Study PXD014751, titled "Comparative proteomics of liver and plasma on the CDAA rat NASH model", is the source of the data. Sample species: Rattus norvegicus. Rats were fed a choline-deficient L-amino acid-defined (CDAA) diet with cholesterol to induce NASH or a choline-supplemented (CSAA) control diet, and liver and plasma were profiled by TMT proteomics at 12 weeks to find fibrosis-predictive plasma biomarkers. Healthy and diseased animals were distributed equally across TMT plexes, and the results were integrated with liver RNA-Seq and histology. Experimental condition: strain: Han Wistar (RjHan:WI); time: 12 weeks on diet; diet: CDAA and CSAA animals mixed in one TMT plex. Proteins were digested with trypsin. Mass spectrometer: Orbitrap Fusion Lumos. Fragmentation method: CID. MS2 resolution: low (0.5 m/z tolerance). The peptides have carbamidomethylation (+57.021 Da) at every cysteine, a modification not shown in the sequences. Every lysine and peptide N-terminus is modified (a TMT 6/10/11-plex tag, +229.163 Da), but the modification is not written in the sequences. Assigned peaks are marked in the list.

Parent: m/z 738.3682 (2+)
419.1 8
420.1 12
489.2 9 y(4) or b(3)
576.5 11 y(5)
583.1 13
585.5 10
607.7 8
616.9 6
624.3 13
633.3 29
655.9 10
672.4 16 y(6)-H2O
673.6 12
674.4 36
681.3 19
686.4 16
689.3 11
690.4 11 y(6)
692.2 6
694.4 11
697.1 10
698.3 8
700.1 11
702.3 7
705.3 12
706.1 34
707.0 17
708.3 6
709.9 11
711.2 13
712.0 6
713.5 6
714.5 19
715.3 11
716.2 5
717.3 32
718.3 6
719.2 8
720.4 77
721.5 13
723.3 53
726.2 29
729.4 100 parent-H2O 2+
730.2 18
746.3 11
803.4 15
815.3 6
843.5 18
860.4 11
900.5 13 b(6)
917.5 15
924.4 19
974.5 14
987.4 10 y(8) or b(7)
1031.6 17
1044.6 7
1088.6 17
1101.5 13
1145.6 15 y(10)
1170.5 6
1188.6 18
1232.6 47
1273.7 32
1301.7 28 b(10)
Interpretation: TTGHCNSGRTR
Certainty: leaning
Precursor neutral mass: 1474.722 Da